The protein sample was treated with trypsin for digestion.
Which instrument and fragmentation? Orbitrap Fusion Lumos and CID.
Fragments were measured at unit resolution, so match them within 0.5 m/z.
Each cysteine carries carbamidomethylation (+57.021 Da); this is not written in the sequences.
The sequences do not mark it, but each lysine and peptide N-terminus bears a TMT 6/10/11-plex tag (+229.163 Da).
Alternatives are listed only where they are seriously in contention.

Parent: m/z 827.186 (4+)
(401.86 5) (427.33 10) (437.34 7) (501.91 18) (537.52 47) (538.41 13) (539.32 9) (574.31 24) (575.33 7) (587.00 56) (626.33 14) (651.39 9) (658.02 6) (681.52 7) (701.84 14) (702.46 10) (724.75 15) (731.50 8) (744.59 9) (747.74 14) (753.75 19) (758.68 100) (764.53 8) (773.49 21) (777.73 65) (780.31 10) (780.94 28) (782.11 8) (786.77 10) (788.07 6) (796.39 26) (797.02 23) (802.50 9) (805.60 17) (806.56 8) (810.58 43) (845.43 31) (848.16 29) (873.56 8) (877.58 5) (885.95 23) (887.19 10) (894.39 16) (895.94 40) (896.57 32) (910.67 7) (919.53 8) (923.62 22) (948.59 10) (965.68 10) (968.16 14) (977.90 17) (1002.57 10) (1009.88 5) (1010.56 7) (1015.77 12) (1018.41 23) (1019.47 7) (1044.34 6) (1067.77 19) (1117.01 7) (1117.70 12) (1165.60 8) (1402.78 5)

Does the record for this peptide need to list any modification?
Negative.

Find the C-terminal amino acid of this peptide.
Tyrosine, Y.

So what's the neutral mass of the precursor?
Subtract 1.00728 from the m/z and multiply the result by 4: 3304.715 Da.

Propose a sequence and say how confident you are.
QFLLAAEAVDDIPFGITSNSDVFSKY
Confidence: secure

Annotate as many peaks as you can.
b_5^2 = 401.86, b_9^2 = 587.00, y_3 = 626.33, b_4 = 731.50, b_12^2 = 758.68, y_4 = 773.49, b_5 = 802.50, b_6 = 873.56, y_14^2 = 895.94, b_16^2 = 965.68, b_7 = 1002.57, y_16^2 = 1009.88, y_17^2 = 1067.77, b_11 = 1402.78

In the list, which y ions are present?
y3, y4, y14, y16 and y17.

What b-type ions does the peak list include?
b4, b5, b6, b7, b9, b11, b12 and b16.

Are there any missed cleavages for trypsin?
1 skipped, after K25.